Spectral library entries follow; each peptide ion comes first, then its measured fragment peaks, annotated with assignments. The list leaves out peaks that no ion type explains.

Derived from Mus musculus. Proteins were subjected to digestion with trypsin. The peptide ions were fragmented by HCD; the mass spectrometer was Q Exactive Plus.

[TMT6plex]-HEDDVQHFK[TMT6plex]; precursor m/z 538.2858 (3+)
101.071 15 imm(Q)
102.055 4 imm(E)
110.071 100 imm(H)
120.081 5 imm(F)
230.170 68 tag ion
248.639 3 b2++
257.139 6 HF-CO internal
285.134 8 HF internal
306.152 18 b3++
330.704 20 y3++
339.233 5 a1
354.660 4 b4-H2O++
363.665 37 b4++
367.229 16 b1
376.275 62 y1
386.219 7 y4-NH3++
413.200 5 b5++
496.270 8 b2
523.343 73 y2
532.612 3 parent-NH3+++
545.758 3 b7++
611.297 16 b3
660.402 22 y3
708.312 3 b4-H2O
726.323 66 b4
771.434 6 y4-NH3
797.395 4 a5
825.392 16 b5
925.453 5 a6
953.448 18 b6
Conf.: confident